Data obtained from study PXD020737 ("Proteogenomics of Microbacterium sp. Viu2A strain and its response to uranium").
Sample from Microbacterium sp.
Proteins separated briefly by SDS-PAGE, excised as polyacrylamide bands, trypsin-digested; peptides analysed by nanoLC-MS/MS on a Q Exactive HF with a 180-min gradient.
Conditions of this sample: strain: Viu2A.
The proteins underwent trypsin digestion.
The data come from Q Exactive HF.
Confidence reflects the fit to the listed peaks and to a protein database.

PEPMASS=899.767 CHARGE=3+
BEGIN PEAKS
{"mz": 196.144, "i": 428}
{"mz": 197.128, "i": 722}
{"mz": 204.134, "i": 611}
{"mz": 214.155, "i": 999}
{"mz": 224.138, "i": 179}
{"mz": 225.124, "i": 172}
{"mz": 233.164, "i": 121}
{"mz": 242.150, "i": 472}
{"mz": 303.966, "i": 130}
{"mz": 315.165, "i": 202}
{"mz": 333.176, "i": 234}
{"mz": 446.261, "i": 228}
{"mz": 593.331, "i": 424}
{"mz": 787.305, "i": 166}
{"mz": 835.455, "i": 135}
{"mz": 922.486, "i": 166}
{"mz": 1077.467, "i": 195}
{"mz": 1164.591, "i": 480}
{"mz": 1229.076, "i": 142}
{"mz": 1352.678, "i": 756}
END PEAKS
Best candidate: QLGFSDDQFGHISTGGGASLEFLEGK
Confidence in the match: 0.90
Mods: none; Elemental formula: C119H177N31O41; Explained intensity: 75%; Bond coverage: 9 of 25; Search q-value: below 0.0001; Measured neutral mass: 2696.279 Da
Fragment annotation: y2 at 204.134 | a2 at 214.155 | b2-18 at 224.138 | b2-17 at 225.124 | b2 at 242.150 | y3-18 at 315.165 | y3 at 333.176 | y4 at 446.261 | y5 at 593.331 | y7 at 835.455 | y8 at 922.486 | b10-18 at 1077.467 | y12 at 1164.591 | y14 at 1352.678